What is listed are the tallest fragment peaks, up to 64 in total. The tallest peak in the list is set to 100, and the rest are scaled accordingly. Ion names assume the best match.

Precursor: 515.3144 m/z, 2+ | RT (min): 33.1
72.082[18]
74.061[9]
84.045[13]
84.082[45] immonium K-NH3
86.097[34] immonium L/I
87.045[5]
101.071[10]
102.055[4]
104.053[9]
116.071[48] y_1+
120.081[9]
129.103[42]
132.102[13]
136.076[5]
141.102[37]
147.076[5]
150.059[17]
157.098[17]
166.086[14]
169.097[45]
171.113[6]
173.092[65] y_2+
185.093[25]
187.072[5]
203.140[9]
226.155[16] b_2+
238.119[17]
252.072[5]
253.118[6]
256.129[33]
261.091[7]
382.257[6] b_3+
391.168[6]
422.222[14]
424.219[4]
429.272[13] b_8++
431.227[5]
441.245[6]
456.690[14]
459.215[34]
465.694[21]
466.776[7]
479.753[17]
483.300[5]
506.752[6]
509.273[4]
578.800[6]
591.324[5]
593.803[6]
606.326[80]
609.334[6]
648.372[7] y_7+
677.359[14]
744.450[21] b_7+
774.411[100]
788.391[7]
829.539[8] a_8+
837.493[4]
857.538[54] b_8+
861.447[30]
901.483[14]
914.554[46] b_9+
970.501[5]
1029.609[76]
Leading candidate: KPRPPPALGP
Certainty: near certain, 99%
Elemental formula: C48H80N14O11
Error: +1.1 ppm
Intensity explained: 29%
Bonds covered: 5 of 9
Source protein: Protein SET (SET, Q01105)
Organism: Homo sapiens
Measured neutral mass: 1028.614 Da

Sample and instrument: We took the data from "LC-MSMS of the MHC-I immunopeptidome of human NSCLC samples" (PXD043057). The sample was prepared from Homo sapiens. Sample conditions: material: lung tumor tissue; clinical group: non-small cell lung carcinoma; extract: MHC class I immunoprecipitation (W6/32), eluted peptides. Keep in mind that nobody digested this sample with a protease before measuring it. Acquisition was done on orbitrap.